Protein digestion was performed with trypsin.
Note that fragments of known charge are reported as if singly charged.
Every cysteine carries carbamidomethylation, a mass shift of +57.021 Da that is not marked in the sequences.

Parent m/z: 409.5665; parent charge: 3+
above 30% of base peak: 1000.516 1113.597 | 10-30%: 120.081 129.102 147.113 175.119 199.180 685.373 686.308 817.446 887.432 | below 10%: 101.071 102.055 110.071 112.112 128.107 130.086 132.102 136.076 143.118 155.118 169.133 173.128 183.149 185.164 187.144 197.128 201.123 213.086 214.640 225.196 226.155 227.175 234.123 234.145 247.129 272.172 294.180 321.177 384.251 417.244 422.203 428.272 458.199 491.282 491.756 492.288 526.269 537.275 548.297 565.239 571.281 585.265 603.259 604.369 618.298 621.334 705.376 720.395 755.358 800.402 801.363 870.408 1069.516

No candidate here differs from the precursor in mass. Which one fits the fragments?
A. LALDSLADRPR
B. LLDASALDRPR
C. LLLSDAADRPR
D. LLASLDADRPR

C, which is LLLSDAADRPR. The number of matched b and y ions is 5 for A, 7 for B, 10 for C and 7 for D.

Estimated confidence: 99%
Peak identities: 175.119 = y1 | 272.172 = y2 | 428.272 = y3 | 214.640 = y3(2+) | 685.373 = y6 | 800.402 = y7 | 887.432 = y8 | 1000.516 = y9 | 1113.597 = y10 | 227.175 = b2 | 526.269 = y4-NH3 | 870.408 = y8-NH3 | 491.756 = y9-H2O(2+) | 548.297 = y10-H2O(2+) | 199.180 = a2 | 173.128 = LS-CO internal | 201.123 = LS internal